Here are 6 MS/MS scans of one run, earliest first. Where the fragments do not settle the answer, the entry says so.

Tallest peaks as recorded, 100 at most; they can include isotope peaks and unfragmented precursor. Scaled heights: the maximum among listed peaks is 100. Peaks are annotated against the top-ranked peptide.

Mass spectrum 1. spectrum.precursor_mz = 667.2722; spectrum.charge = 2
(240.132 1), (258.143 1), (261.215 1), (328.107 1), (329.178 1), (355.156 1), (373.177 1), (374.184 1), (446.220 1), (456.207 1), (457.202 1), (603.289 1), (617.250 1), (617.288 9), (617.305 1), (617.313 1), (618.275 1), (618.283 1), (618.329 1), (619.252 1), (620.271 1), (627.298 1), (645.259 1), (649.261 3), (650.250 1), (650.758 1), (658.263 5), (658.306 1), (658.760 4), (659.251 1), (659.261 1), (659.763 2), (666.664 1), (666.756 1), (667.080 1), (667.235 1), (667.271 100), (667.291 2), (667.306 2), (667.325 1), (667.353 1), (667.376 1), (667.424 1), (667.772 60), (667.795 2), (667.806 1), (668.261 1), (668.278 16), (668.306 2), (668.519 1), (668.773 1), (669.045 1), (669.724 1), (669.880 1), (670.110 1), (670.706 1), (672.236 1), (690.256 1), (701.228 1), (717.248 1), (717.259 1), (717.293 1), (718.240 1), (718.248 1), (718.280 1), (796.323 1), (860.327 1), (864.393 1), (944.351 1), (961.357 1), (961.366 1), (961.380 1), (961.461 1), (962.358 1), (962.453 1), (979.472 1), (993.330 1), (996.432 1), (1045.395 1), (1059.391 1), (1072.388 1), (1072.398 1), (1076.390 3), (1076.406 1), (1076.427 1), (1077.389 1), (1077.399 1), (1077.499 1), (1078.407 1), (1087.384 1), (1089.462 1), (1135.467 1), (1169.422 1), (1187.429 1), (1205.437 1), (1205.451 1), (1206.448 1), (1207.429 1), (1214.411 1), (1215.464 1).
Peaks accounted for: 240.132 b(2)-H2O | 258.143 b(2) | 456.207 b(4)-H2O | 617.288 y(5) | 618.283 precursor-H3PO4 2+ | 658.263 precursor-H2O 2+ | 658.760 precursor-H2O 2+ isotope | 659.261 precursor-H2O 2+ 2nd isotope | 667.271 precursor 2+ | 717.248 b(5) | 961.366 y(7) | 1072.388 b(8) | 1076.390 y(8) | 1077.389 y(8) isotope | 1187.429 y(9)-H2O | 1205.437 y(9) | 1206.448 y(9) isotope
Rank 1: KEDTY(+79.97)PEESR - 99%

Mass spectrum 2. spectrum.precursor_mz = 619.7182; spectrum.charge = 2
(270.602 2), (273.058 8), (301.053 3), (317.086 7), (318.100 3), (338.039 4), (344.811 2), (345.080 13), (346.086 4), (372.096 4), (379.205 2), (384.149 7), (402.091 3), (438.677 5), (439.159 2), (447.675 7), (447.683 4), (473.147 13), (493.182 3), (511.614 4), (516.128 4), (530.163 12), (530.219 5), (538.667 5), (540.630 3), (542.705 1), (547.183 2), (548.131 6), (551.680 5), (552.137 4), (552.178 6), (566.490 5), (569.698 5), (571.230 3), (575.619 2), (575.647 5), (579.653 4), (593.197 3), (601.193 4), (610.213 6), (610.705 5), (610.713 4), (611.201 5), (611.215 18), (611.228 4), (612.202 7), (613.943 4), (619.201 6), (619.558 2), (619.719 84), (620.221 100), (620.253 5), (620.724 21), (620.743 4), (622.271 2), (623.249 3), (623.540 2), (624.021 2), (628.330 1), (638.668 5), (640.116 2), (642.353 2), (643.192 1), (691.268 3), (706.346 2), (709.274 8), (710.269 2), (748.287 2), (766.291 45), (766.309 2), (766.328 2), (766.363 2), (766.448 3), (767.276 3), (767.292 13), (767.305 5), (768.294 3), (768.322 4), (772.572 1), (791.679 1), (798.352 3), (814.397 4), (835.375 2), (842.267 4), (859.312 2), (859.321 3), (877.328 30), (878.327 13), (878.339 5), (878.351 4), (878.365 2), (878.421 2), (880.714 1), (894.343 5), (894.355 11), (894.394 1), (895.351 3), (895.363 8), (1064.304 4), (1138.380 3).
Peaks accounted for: 317.086 a(2) | 345.080 b(2) | 346.086 b(2) isotope | 372.096 int. Y(+79.97)Q | 379.205 y(3) | 438.677 y(7)-H2O 2+ | 439.159 y(7)-NH3 2+ | 447.675 y(7) 2+ | 473.147 b(3) | 530.163 b(4) | 610.705 precursor-H2O 2+ | 611.201 precursor-NH3 2+ | 619.719 precursor 2+ | 620.221 precursor 2+ isotope | 620.724 precursor 2+ 2nd isotope | 691.268 y(5)-H2O | 709.274 y(5) | 748.287 y(6)-H2O | 766.291 y(6) | 877.328 y(7)-NH3 | 878.327 y(7)-NH3 isotope | 878.339 y(7)-NH3 isotope | 894.355 y(7) | 895.351 y(7) isotope | 895.363 y(7) isotope | 1064.304 b(8)
Rank 1: TY(+79.97)QGSY(+79.97)GFR - 90%

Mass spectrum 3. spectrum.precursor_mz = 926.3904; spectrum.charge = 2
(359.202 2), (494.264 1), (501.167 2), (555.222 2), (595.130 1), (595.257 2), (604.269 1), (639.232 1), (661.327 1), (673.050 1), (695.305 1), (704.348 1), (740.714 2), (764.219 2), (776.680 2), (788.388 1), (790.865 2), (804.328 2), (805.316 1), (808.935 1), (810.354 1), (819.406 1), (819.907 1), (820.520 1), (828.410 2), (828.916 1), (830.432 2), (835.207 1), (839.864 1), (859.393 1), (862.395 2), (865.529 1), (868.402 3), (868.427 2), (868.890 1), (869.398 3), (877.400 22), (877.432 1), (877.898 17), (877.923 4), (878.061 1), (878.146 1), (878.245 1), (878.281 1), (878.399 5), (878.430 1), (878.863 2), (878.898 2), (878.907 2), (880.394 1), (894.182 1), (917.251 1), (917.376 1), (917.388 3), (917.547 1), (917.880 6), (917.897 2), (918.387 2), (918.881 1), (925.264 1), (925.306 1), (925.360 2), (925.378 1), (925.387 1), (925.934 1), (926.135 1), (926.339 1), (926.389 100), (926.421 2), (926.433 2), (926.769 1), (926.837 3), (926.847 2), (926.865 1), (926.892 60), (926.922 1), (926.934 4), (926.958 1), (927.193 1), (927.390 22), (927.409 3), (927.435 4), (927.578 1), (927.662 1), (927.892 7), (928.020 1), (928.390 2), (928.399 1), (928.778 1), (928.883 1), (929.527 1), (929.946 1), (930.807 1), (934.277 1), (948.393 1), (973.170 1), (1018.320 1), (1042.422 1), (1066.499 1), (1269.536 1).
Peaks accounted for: 595.257 b(5) | 788.388 y(7) | 790.865 y(14)-NH3 2+ | 810.354 b(7) | 877.400 precursor-H3PO4 2+ | 877.898 precursor-H3PO4 2+ isotope | 917.376 precursor-H2O 2+ | 917.880 precursor-NH3 2+ | 918.387 precursor-NH3 2+ isotope | 918.881 precursor-NH3 2+ 2nd isotope | 926.389 precursor 2+ | 1042.422 y(9)
Rank 1: S(+79.97)SARLSQSS(+79.97)QDSSPVR - 30% / S(+79.97)SARLSQS(+79.97)SQDSSPVR - 15% / SS(+79.97)ARLSQSS(+79.97)QDSSPVR - 10% / S(+79.97)SARLSQSSQDSS(+79.97)PVR - 10%
These differ only in where the modification sits.

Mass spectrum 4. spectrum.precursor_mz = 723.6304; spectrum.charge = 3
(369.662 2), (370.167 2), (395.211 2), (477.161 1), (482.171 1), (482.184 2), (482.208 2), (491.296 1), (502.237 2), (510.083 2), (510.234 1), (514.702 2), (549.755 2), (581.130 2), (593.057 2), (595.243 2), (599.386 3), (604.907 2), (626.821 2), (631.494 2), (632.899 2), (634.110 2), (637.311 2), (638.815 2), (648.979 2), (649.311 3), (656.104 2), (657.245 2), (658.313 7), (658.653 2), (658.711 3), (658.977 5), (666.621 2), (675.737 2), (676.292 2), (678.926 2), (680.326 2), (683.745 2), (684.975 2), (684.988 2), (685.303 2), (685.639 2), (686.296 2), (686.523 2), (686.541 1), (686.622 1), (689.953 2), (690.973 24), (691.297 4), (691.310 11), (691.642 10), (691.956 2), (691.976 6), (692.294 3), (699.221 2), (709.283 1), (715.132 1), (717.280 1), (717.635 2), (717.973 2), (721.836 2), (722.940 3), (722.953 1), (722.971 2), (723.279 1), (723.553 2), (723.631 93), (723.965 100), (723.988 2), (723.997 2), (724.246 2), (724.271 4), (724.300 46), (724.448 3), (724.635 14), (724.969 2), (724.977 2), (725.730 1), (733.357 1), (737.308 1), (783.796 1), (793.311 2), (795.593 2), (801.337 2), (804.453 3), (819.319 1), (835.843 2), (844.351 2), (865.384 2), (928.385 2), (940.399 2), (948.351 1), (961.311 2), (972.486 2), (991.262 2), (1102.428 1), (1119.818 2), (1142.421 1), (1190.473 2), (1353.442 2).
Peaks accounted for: 482.171 b(4) | 683.745 b(14) 2+ | 690.973 precursor-H3PO4 3+ | 691.310 precursor-H3PO4 3+ isotope | 691.642 precursor-H3PO4 3+ 2nd isotope | 691.976 precursor-H3PO4 3+ 3rd isotope | 717.635 precursor-H2O 3+ | 717.973 precursor-H2O 3+ isotope | 723.631 precursor 3+ | 723.965 precursor 3+ isotope | 819.319 b(17) 2+ | 835.843 y(17)-NH3 2+ | 844.351 y(17) 2+ | 948.351 b(19) 2+
Rank 1: TGS(+79.97)RPSS(+79.97)HGGGGPAAAEEEVR - 30% / T(+79.97)GSRPSS(+79.97)HGGGGPAAAEEEVR - 20% / TGS(+79.97)RPS(+79.97)SHGGGGPAAAEEEVR - 15% / T(+79.97)GSRPS(+79.97)SHGGGGPAAAEEEVR - 10%
These differ only in where the modification sits.

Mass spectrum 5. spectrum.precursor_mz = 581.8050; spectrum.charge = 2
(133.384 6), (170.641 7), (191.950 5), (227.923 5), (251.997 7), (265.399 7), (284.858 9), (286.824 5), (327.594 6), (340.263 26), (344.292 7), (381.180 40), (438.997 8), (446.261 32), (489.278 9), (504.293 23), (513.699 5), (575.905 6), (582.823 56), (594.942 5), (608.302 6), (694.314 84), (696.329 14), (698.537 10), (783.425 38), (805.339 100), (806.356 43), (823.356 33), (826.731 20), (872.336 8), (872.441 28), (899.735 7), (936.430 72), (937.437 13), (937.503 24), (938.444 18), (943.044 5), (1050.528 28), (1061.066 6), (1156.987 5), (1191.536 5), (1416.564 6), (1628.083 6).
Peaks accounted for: 340.263 b(3) | 805.339 y(7)-H2O | 823.356 y(7) | 936.430 y(8) | 937.437 y(8) isotope
Rank 1: LLLS(+79.97)NPQAAR - 60%

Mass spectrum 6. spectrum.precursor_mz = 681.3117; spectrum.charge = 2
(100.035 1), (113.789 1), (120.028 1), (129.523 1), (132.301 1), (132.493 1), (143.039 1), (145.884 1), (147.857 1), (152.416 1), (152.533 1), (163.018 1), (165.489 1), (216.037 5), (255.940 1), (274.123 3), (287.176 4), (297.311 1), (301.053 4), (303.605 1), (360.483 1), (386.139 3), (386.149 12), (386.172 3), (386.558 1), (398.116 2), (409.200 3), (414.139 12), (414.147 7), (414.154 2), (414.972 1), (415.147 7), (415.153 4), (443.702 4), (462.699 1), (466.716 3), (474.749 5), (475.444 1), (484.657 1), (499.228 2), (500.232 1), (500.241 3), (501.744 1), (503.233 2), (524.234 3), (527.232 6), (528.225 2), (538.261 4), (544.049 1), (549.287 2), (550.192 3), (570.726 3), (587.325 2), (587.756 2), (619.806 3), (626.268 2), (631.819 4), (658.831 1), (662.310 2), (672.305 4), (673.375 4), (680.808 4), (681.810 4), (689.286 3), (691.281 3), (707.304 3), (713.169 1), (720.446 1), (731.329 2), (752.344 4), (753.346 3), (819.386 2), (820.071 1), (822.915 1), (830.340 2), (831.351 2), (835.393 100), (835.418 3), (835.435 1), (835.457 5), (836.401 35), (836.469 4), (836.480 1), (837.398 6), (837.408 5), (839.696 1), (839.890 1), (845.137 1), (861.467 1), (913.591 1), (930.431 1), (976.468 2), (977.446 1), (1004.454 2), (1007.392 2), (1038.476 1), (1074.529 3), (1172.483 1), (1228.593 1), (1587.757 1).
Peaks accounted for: 301.053 b(2) | 386.149 a(3) | 409.200 y(3) | 414.139 b(3) | 474.749 y(9) 2+ | 499.228 a(4) | 500.232 a(4) isotope | 527.232 b(4) | 672.305 precursor-H2O 2+ | 752.344 b(7) | 753.346 b(7) isotope | 835.393 y(8)
Rank 1: Y(+79.97)GLIPGASNDFK - 90%

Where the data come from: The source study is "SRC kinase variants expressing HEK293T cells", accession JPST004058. The origin of the sample is Homo sapiens. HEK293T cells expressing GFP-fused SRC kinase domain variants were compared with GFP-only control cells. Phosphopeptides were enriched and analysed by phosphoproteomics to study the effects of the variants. Conditions of this sample: strain: HEK293T; material: cell lysate; extract: TiO2 phosphopeptide enrichment. Digestion: trypsin.